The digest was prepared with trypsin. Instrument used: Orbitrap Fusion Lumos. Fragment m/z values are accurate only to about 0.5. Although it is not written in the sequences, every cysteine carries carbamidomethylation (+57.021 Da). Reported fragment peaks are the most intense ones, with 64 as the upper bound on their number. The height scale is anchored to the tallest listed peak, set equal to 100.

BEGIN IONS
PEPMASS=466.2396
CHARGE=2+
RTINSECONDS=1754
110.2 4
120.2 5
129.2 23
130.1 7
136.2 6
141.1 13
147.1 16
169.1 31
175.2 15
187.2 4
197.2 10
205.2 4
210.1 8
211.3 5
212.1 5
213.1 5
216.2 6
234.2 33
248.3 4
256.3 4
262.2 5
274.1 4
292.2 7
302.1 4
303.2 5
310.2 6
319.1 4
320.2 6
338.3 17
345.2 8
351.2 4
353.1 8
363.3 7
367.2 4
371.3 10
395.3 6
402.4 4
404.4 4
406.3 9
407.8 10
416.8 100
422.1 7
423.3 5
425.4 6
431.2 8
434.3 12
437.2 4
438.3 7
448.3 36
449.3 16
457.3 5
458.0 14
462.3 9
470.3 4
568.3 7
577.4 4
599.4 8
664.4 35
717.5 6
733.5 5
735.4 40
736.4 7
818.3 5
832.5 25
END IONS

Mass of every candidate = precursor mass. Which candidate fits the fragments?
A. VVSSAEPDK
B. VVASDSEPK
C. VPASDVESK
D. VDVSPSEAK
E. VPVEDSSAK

VPASDVESK, listed as C.

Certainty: 0.99
Assigned peaks:
- y1-H2O, 129.2
- y1, 147.1
- a2, 169.1
- b2, 197.2
- y2-H2O, 216.2
- y2, 234.2
- y3-H2O, 345.2
- y3, 363.3
- y8-H2O²⁺, 407.8
- y8²⁺, 416.8
- y4, 462.3
- b5, 470.3
- y5, 577.4
- y6, 664.4
- y7-H2O, 717.5
- y7, 735.4
- y7+i, 736.4
- y8, 832.5